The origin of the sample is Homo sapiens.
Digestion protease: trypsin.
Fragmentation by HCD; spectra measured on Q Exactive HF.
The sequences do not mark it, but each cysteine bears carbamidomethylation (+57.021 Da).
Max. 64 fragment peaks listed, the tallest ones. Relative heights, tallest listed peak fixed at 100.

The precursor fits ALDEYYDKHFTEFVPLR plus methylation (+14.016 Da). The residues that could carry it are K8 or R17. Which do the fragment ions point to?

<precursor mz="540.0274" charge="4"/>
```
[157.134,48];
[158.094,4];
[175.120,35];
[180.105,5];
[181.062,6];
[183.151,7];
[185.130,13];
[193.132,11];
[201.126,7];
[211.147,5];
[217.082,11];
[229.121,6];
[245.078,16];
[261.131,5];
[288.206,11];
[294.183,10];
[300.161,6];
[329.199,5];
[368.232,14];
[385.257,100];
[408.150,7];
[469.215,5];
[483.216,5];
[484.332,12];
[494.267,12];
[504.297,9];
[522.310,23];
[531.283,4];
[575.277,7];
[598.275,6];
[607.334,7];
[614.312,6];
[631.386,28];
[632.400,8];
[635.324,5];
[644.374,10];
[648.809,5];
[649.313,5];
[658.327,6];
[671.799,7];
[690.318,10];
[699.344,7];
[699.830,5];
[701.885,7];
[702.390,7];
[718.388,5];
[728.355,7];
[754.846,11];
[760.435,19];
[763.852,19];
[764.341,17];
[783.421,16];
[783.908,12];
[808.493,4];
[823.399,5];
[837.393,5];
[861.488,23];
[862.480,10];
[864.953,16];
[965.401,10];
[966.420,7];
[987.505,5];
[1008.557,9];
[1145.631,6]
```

The modification is on K8: ALDEYYDK[+14.0157]HFTEFVPLR. Evidence: y1 at 175.120, y3 at 385.257 and y5 at 631.386. Fits K8. Does not fit R17.

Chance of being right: 85%
Other contenders: ALDEYYD[+14.0157]KHFTEFVPLR, probability 5%
Assignments under the best match: [(157.134, "a2"), (158.094, "y1-NH3"), (175.120, "y1"), (183.151, "internal PL-CO"), (185.130, "b2"), (193.132, "y3++"), (201.126, "internal LD-CO"), (211.147, "internal PL"), (217.082, "internal DE-CO"), (229.121, "internal LD"), (245.078, "internal DE"), (288.206, "y2"), (300.161, "b3"), (368.232, "y3-NH3"), (385.257, "y3"), (484.332, "y4"), (575.277, "b9++"), (631.386, "y5"), (644.374, "y10++"), (648.809, "b10++"), (649.313, "b10++ isotope"), (658.327, "y15+++"), (690.318, "b11-H2O++"), (701.885, "y11++"), (702.390, "y11++ isotope"), (754.846, "b12-H2O++"), (760.435, "y6"), (763.852, "b12++"), (783.421, "y12++"), (837.393, "b13++"), (861.488, "y7"), (864.953, "y13++"), (1008.557, "y8"), (1145.631, "y9")]